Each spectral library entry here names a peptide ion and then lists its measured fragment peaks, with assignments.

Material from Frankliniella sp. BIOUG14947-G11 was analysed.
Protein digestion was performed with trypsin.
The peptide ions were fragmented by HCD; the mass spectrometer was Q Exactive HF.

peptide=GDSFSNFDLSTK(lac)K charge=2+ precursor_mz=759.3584
110.07 <11>
120.08 <77> [immonium F]
129.10 <10> [y1-18]
147.11 <18> [y1]
156.10 <19>
167.05 <8>
173.05 <10> [b2]
173.13 <8>
207.11 <13> [internal SF-28]
219.15 <14>
235.11 <13> [internal SF]
242.08 <14> [b3-18]
260.09 <31> [b3]
299.06 <30>
301.01 <24>
347.23 <25> [y2]
359.03 <21>
361.15 <30>
379.16 <8>
389.14 <11> [b4-18]
408.11 <12>
415.03 <11>
430.09 <10>
448.28 <11> [y3]
484.28 <9>
535.31 <49> [y4]
568.50 <9>
573.19 <11>
577.26 <9>
586.96 <8>
648.39 <27> [y5]
763.42 <68> [y6]
798.01 <9>
822.40 <9>
879.44 <12>
879.94 <37>
910.49 <48> [y7]
1024.53 <51> [y8]
1111.56 <100> [y9]
1258.62 <13> [y10]
Assignment confidence: 0.90

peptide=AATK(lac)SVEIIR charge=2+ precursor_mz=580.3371
115.09 <10> [a2]
143.08 <14> [b2]
156.10 <51>
167.06 <7>
172.10 <10>
173.09 <11> [internal AT]
175.12 <15> [y1]
199.18 <28> [internal II-28]
201.09 <12>
201.12 <7>
227.18 <9> [internal II]
288.20 <17> [y2]
302.17 <11> [internal TK(lac)]
316.11 <19>
363.22 <8>
401.20 <9>
401.29 <8> [y3]
432.25 <12>
458.78 <9> [y7^2+]
500.29 <25> [y8-18^2+]
509.30 <29> [y8^2+]
530.33 <16> [y4]
533.33 <10>
535.81 <8> [y9-18^2+]
547.28 <12>
571.33 <16> [parent-18^2+]
629.40 <21> [y5]
632.40 <18>
660.37 <8>
690.38 <9>
716.43 <100> [y6]
731.46 <19>
774.41 <8>
803.46 <7>
916.54 <29> [y7]
931.52 <8>
932.48 <45>
959.57 <10>
1017.59 <19> [y8]
1045.56 <8>
Assignment confidence: 0.85

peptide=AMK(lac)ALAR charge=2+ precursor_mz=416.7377
120.08 <7>
127.09 <44>
129.07 <8>
129.10 <26>
130.09 <25>
140.14 <18>
147.11 <48>
156.10 <100>
172.10 <10>
173.13 <22>
175.09 <36> [a2]
175.12 <12> [y1]
187.14 <8>
197.13 <38>
203.08 <7> [b2]
215.14 <26>
246.16 <10> [y2]
260.20 <30>
276.85 <6>
285.13 <6>
295.18 <10>
312.15 <7>
315.70 <16> [y5^2+]
330.17 <16>
344.98 <24>
345.98 <58>
346.97 <27>
359.24 <16> [y3]
370.84 <9>
371.23 <37>
381.22 <13> [y6^2+]
389.24 <18>
403.20 <11> [b3]
425.24 <38>
430.28 <57> [y4]
434.05 <7>
435.04 <6>
589.35 <49>
630.39 <69> [y5]
761.43 <6> [y6]
Assignment confidence: 0.90